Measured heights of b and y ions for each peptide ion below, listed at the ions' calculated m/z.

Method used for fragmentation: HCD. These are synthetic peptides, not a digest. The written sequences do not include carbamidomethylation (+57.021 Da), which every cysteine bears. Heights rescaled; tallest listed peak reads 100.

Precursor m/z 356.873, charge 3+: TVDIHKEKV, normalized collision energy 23
118.086	2 "y1"
201.123	17 "b2"
246.181	2 "y2"
252.163	1 "y4 2+"
283.650	1 "b5 2+"
316.150	2 "b3"
320.692	13 "y5 2+"
375.224	2 "y3"
377.235	17 "y6 2+"
434.748	100 "y7 2+"
476.267	4 "b8 2+"
484.282	51 "y8 2+"
503.319	8 "y4"
640.378	11 "y5"
753.462	1 "y6"
868.489	2 "y7"

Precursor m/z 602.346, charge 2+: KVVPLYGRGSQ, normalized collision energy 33
147.076	8 "y1"
228.171	8 "b2"
234.108	2 "y2"
327.239	31 "b3"
390.704	1 "y7 2+"
424.292	1 "b4"
439.230	19 "y8 2+"
447.231	1 "y4"
457.285	1 "b8 2+"
488.764	8 "y9 2+"
504.252	4 "y5"
537.376	1 "b5"
667.316	8 "y6"
700.439	1 "b6"
780.400	6 "y7"
877.453	100 "y8"
976.521	20 "y9"
1075.589	8 "y10"

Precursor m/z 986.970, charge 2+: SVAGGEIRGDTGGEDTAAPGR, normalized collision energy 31
175.119	20 "y1"
329.193	42 "y3"
400.230	12 "y4"
572.315	100 "y6"
687.342	16 "y7"
736.858	40 "y15 2+"
930.428	9 "y10"
942.464	54 "b10"
943.454	22 "y20 2+"
1031.475	63 "y11"
1203.524	19 "y13"
1286.597	12 "b14"
1401.624	83 "b15"
1573.709	10 "b17"
1644.746	32 "b18"

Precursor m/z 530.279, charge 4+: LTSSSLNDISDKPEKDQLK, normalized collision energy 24
147.113	2 "y1"
215.139	36 "b2"
260.197	1 "y2"
302.171	1 "b3"
316.192	1 "y5 2+"
329.194	2 "y8 3+"
388.255	2 "y3"
389.203	1 "b4"
396.547	2 "y10 3+"
429.240	2 "y7 2+"
434.242	7 "y11 3+"
472.584	5 "y12 3+"
476.235	7 "b5"
493.287	9 "y8 2+"
503.282	1 "y4"
510.598	13 "y13 3+"
548.293	3 "y14 3+"
550.801	5 "y9 2+"
577.304	11 "y15 3+"
589.319	5 "b6"
594.317	100 "y10 2+"
606.314	13 "y16 3+"
631.377	1 "y5"
635.325	86 "y17 3+"
650.859	24 "y11 2+"
658.000	3 "b18 3+"
669.008	33 "y18 3+"
703.362	2 "b7"
708.372	26 "y12 2+"
765.394	21 "y13 2+"
818.389	12 "b8"
821.936	6 "y14 2+"
857.473	5 "y7"
865.452	11 "y15 2+"
908.968	7 "y16 2+"
952.484	1 "y17 2+"
985.568	1 "y8"

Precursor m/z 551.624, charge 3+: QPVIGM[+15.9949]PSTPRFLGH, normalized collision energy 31
156.077	49 "y1"
213.098	13 "y2"
226.119	2 "b2"
325.187	3 "b3"
326.182	2 "y3"
363.706	5 "y6 2+"
414.230	4 "y7 2+"
457.746	2 "y8 2+"
473.251	1 "y4"
506.272	100 "y9 2+"
579.790	10 "y10 2+"
608.301	48 "y11 2+"
629.352	1 "y5"
664.843	16 "y12 2+"
714.377	8 "y13 2+"
726.405	21 "y6"
749.398	3 "b14 2+"
762.903	1 "y14 2+"
827.452	8 "y7"
914.484	6 "y8"
1011.537	35 "y9"
1215.594	1 "y11"

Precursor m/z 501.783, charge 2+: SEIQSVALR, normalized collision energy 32
175.119	13 "y1"
217.082	84 "b2"
229.658	1 "y4 2+"
273.174	1 "y5 2+"
288.203	6 "y2"
330.166	9 "b3"
337.203	3 "y6 2+"
359.240	19 "y3"
393.745	4 "y7 2+"
458.225	1 "b4"
458.309	16 "y4"
545.341	100 "y5"
673.399	90 "y6"
786.483	43 "y7"
915.526	1 "y8"

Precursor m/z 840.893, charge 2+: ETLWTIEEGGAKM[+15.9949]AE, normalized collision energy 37
148.060	23 "y1"
219.098	16 "y2"
231.098	100 "b2"
344.182	73 "b3"
366.133	39 "y3"
494.228	68 "y4"
530.261	39 "b4"
565.265	24 "y5"
622.286	22 "y6"
631.309	22 "b5"
679.308	67 "y7"
808.351	30 "y8"
937.393	38 "y9"
1050.477	27 "y10"
1151.525	44 "y11"
1337.604	7 "y12"

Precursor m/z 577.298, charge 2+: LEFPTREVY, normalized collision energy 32
182.081	10 "y1"
243.134	60 "b2"
281.150	1 "y2"
382.701	22 "y6 2+"
390.202	2 "b3"
437.227	1 "b7 2+"
456.235	8 "y7 2+"
566.293	4 "y4"
667.341	11 "y5"
744.404	1 "b6"
764.394	100 "y6"
873.446	6 "b7"
911.462	59 "y7"
972.515	4 "b8"
1040.505	10 "y8"